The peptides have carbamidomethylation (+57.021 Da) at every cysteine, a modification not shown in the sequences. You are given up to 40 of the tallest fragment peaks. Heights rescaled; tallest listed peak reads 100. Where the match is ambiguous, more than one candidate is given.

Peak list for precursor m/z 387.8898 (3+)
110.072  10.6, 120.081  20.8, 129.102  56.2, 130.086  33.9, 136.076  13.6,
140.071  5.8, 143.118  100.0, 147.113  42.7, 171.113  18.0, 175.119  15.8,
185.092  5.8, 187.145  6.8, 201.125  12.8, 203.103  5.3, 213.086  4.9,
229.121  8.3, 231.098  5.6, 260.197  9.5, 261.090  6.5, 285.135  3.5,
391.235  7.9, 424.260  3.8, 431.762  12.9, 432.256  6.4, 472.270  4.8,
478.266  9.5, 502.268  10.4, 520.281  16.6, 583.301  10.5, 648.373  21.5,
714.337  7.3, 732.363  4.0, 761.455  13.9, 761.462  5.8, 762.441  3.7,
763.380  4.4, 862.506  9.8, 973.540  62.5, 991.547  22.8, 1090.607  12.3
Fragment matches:
129.10: y1-H2O
130.09: y1-NH3
143.12: a2
147.11: y1
171.11: b2
203.10: int(ET-CO)
213.09: int(ET-H2O)
231.10: int(ET)
260.20: y2
261.09: int(EM)
391.24: y3
431.76: y7++
502.27: y4-H2O
520.28: y4
648.37: y5
761.46: y6
862.51: y7
973.54: y8-H2O
991.55: y8
1090.61: y9
Proposed peptide: AVETLKEMIK
Estimated confidence: 99%
Calculated monoisotopic mass: 1160.6475 Da
Precursor error: +0.1 ppm
Bond coverage: 9 of 9
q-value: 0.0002

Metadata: Species: Bos taurus. Protein reduced, alkylated, trypsin digested (S-Trap/SDC), StageTip C18 cleanup; nanoLC (EASY-nLC 1200, PepMap C18 50 cm, 65 min gradient) on Q Exactive HF-X, DDA top-15 HCD, label-free. Experimental condition: material: primary hepatocytes; treatment: BCAA supplementation (33% extra valine, leucine, isoleucine); medium: serum-free medium mimicking early postpartum plasma with 1 mM fatty acids; time: 72 h. Cleavage enzyme: trypsin.